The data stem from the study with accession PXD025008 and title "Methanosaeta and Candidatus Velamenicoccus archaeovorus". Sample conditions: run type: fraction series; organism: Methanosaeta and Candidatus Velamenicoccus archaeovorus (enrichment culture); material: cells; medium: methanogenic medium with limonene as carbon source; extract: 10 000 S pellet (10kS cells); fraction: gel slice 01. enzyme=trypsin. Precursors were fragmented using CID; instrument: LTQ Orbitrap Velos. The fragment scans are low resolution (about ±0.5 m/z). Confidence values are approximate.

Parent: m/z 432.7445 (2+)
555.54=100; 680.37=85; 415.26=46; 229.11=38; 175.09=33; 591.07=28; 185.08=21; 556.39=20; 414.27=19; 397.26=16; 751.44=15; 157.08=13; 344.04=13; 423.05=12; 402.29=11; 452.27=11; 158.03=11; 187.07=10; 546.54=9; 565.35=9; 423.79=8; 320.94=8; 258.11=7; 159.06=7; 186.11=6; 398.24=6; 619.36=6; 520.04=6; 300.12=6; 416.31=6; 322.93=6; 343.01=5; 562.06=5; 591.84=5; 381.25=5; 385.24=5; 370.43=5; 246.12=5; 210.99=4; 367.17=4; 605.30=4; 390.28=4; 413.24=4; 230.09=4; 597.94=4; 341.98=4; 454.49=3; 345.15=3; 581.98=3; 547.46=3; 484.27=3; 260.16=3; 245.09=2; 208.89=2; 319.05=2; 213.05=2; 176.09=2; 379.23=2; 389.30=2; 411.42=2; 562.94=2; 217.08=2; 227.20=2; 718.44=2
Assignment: LADLAYAK
Match probability: 99%
Could also be: none
Modifications: none
Elemental formula: C40H65N9O12
Calculated monoisotopic mass: 863.4753 Da
Share of listed intensity explained: 26%
Bonds covered: 6 of 7
Measured neutral mass: 863.474 Da
Fragment assignments:
- a2+, 157.08
- b2+, 185.08
- b3+, 300.12
- y3+, 381.25
- a4+, 385.24
- b4+, 413.24
- y4+, 452.27
- b5+, 484.27
- y5+, 565.35
- a6+, 619.36
- y6+, 680.37
- b7+, 718.44
- y7+, 751.44